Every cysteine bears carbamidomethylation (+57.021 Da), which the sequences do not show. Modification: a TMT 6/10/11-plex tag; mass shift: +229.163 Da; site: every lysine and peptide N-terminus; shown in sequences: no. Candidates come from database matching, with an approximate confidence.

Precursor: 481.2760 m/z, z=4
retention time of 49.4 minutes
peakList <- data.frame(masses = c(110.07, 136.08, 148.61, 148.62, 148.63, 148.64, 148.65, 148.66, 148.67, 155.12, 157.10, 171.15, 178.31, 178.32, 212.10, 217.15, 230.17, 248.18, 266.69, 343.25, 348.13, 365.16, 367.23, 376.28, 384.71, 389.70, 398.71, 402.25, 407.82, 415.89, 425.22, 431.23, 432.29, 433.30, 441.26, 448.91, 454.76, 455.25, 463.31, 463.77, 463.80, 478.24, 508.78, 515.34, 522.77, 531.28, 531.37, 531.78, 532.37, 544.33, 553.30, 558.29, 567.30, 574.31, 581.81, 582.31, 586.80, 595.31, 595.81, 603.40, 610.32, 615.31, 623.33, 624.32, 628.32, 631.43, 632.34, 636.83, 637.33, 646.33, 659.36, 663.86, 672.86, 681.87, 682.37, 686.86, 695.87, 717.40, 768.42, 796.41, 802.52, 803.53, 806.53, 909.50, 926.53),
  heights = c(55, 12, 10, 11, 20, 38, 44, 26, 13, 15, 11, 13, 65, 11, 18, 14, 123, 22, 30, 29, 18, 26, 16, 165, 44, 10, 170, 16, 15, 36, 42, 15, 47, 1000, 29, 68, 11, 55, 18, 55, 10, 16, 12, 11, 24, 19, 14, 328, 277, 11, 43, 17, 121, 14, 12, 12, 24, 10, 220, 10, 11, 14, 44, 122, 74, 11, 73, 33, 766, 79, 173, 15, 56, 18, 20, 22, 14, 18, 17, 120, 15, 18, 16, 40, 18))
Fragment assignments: imm(H) = 110.07, internal VG = 157.10, y2^2 = 217.15, whole tag = 230.17, y3^2 = 266.69, b1 = 343.25, y1 = 376.28, b6-H2O^2 = 389.70, b6^2 = 398.71, b11^3 = 431.23, y2 = 433.30, b7^2 = 455.25, y3-NH3 = 515.34, b8-H2O^2 = 522.77, b8^2 = 531.78, y3 = 532.37, b4 = 544.33, b9-H2O^2 = 558.29, b9^2 = 567.30, b10-H2O^2 = 586.80, b10^2 = 595.81, y4 = 631.43, b11-H2O^2 = 637.33, b11^2 = 646.33, b5 = 659.36, b12-H2O^2 = 686.86, b12^2 = 695.87, a6 = 768.42, b6 = 796.41, b7 = 909.50
Sequence: LSGGDHIH[+15.9949]AGTVVGK, probability 90%
Precursor error: -2.0 ppm; Protein match: Ribulose bisphosphate carboxylase large chain (rbcL, O03042); Position in protein: 320-334

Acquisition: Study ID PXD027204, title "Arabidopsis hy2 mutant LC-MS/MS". Species sampled: Arabidopsis thaliana. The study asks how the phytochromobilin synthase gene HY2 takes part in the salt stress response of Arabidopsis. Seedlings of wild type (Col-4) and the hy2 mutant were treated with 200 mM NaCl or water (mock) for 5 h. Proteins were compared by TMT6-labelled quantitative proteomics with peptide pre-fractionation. Conditions of this sample: strain: Col-4; material: seedlings; genotype: wild type; medium: half-strength Murashige and Skoog, 1% sucrose, agar; fraction: 5. The sample was digested using trypsin. Mass spectrometer: Orbitrap Fusion Lumos. Fragmentation method: HCD.